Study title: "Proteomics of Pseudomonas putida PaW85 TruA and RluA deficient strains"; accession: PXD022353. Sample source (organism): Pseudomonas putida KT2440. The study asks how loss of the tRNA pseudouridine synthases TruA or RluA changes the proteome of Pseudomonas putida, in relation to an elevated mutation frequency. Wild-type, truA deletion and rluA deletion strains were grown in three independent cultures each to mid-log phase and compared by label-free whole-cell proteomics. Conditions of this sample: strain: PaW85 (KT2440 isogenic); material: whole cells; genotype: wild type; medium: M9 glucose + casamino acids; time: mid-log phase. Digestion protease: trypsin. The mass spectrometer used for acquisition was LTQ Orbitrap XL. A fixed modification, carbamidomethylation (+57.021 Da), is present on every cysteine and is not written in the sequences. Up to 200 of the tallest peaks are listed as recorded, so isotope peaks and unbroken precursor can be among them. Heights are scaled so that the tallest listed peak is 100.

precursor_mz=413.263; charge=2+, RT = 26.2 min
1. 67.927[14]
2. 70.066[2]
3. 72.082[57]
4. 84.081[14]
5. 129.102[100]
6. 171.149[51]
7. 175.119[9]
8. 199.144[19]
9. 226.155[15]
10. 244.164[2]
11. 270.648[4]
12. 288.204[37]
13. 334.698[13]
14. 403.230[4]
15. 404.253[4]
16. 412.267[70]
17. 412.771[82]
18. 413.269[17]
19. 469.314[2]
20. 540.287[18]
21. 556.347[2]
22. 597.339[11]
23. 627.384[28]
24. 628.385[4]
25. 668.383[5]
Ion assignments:
ion	m/z
y2	244.164
y4	469.314
y5	556.347
y6	627.384
b2	199.144
y1-H2O	129.102
y2-H2O	226.155
a2	171.149
prec-H2O++	404.253
imm. P	70.066
imm. V	72.082
imm. K-NH3	84.081
y6 13C	628.385
What it could be:
1. VVASPKPK [very strong]
Mods: none
Monoisotopic mass: 824.5120 Da
Intensity explained: 51%
Bonds covered: 4 of 7
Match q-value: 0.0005
Protein match: Carbamate kinase (arcC, Q88P54)
Protein positions: 154-161
Organism: Pseudomonas putida
Neutral mass: 824.511 Da
Residues the ladder does not order: P5-K6, P7-K8